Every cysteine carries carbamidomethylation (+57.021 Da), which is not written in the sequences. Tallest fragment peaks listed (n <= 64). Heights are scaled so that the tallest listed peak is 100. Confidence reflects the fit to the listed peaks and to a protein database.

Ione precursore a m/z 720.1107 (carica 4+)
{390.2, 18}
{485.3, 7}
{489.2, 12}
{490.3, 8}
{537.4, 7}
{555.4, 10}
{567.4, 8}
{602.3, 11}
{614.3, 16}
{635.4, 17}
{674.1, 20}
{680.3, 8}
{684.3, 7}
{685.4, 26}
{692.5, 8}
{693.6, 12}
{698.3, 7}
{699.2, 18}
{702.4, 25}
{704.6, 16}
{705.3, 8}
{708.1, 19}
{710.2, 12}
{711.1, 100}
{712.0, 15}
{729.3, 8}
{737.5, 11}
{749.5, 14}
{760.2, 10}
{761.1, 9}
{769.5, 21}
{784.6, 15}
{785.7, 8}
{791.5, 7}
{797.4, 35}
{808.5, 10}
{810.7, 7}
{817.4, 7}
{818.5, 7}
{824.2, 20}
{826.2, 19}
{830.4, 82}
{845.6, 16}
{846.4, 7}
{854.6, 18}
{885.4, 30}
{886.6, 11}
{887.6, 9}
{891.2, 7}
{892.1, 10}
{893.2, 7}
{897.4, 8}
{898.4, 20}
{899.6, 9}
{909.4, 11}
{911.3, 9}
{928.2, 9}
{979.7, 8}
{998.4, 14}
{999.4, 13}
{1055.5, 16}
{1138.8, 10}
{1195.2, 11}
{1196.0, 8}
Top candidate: QISDDADLGRPQLQIGFNCFLVDQK - 99%
Modifications: only the fixed ones
Molecular formula: C125H197N35O41S
Calculated mass: 2876.4127 Da
Precursor mass error: +0.3 ppm
Intensity explained: 33%
Backbone bonds with an ion: 11 of 24
Observed mass: 2876.414 Da
Order not fixed by the main ion series: Q1-Q12, D23-K25
Peak identities: 390.2 (y3 +DQK) | 489.2 (y4 +V) | 602.3 (y5 +L) | 749.5 (y6 +F) | 909.4 (y7 +C) | 614.3 (y10(2+) +GFN) | 791.5 (y13(2+) +LQI) | 705.3 (b13(2+)) | 769.5 (b14(2+) +Q) | 826.2 (b15(2+) +I) | 854.6 (b16(2+) +G) | 928.2 (b17(2+) +F) | 1138.8 (b20(2+) +NCF) | 1195.2 (b21(2+) +L) | 897.4 (b9-H2O) | 898.4 (b9-NH3) | 845.6 (b16-H2O(2+)) | 830.4 (a8 or b22(3+)) | 899.6 (b9-NH3+i)

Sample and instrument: Derived from Magallana gigas. Sample conditions: material: gill mitochondria; extract: phosphoprotein-enriched mitochondrial proteins. The protein sample was treated with trypsin for digestion. Fragments were measured at unit resolution, so match them within 0.5 m/z.